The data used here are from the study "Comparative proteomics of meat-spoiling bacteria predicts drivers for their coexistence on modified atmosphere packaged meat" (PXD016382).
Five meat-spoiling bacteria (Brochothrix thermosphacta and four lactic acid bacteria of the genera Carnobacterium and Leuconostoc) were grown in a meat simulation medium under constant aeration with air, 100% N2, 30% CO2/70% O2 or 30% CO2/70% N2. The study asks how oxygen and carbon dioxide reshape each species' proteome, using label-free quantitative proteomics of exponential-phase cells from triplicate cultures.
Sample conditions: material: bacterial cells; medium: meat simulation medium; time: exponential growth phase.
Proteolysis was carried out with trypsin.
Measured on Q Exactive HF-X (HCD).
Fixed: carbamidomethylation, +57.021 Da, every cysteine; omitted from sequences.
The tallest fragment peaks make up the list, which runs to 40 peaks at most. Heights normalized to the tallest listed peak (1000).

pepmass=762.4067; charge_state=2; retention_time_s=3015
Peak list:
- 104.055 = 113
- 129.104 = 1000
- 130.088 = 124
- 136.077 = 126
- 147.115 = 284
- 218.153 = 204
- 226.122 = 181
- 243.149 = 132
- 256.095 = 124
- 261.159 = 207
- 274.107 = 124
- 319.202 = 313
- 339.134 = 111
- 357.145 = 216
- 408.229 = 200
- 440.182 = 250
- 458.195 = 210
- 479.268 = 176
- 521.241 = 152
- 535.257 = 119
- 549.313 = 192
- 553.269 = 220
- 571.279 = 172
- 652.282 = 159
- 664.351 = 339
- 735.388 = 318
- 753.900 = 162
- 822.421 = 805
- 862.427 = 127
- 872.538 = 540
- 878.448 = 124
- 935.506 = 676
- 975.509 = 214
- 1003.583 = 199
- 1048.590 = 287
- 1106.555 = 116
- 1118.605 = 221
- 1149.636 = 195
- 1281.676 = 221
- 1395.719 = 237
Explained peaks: 147.12 [y1 +K], 218.15 [y2 +A], 319.20 [y3 +T], 549.31 [y5 +MV], 872.54 [y8 +PII], 1003.58 [y9 +M], 1118.61 [y10 +D], 1281.68 [y11 +Y], 1395.72 [y12 +N], 243.15 [b2 +KN], 521.24 [b4 +YD], 652.28 [b5 +M], 862.43 [b7 +PI], 975.51 [b8 +I], 1106.56 [b9 +M], 129.10 [y1-H2O], 130.09 [y1-NH3], 226.12 [b2-NH3], 753.90 [precursor-NH3^2+], 104.06 [imm M], 136.08 [imm Y]
ID: KNYDMPIIMVTAK 90%
Modifications: none | Calculated monoisotopic mass: 1522.7888 Da | Mass error: +6.6 ppm | Share of listed intensity explained: 51% | Backbone bonds with an ion: 11 of 12 | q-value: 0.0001 | Order not fixed by the main ion series: P6-I7